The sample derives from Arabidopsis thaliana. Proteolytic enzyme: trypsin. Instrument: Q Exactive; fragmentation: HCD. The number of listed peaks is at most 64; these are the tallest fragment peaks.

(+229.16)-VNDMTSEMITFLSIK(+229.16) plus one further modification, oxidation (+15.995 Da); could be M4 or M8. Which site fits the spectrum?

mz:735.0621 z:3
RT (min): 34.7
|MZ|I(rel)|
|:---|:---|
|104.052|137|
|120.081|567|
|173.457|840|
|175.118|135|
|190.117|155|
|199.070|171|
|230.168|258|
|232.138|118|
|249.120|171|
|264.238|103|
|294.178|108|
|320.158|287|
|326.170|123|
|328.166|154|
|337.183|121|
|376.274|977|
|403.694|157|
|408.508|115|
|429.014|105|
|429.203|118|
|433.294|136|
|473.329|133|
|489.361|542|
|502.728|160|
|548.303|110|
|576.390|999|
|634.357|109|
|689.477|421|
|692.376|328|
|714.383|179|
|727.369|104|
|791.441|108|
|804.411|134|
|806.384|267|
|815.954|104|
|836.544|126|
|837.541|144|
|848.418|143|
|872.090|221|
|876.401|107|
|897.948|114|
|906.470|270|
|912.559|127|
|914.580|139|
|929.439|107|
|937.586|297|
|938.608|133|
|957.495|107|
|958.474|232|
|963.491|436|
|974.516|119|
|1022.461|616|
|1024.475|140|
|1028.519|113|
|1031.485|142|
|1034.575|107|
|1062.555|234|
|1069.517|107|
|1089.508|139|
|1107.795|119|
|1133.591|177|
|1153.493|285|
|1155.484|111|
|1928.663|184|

With the modification at M4, the peptide reads (+229.16)-VNDM(+15.99)TSEMITFLSIK(+229.16). Modification at M4 explains b5 at 806.384 and b7 at 1022.461; modification at M8 does not.

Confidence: 99%
Peak identities:
- 104.052: immonium M
- 120.081: immonium F
- 230.168: tag ion
- 376.274: y1
- 489.361: y2
- 576.390: y3
- 689.477: y4
- 806.384: b5
- 836.544: y5
- 876.401: b6-17
- 937.586: y6
- 1022.461: b7
- 1089.508: b8-64
- 1153.493: b8